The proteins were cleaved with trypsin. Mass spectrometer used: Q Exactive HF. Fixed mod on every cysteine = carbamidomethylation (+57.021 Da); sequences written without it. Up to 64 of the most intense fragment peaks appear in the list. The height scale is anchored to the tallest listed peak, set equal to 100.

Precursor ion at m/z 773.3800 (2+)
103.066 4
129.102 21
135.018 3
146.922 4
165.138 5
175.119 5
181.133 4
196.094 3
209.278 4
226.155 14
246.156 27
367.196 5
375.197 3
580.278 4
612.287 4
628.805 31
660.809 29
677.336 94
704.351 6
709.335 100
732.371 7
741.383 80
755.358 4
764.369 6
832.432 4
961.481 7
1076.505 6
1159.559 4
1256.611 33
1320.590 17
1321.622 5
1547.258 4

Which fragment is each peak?
175.119 y1 +R, 246.156 y2 +A, 375.197 y3 +E, 704.351 y6 +SLE, 961.481 y8 +EK, 1076.505 y9 +D, 612.287 y10++ +M[Oxidation], 1320.590 y11 +P, 660.809 y11++, 709.335 y12++ +P, 226.155 b2 +KP, 1159.559 y10-CH4SO, 580.278 y10-CH4SO++, 1256.611 y11-CH4SO, 628.805 y11-CH4SO++, 677.336 y12-CH4SO++, 741.383 p-CH4SO++, 764.369 p-H2O++

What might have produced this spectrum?
KPPM[Oxidation]DEKSLEEAR
Match probability: 99%

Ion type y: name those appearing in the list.
y1, y2, y3, y6, y8, y9, y10, y11 and y12.

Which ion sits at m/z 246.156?
Peak m/z 246.156 -> y2: the last 2 residues (AR), charge 1+.

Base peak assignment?
m/z 709.335 corresponds to y12++, i.e. the last 12 residues (PPMDEKSLEEAR), charge 2+.

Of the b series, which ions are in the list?
b2.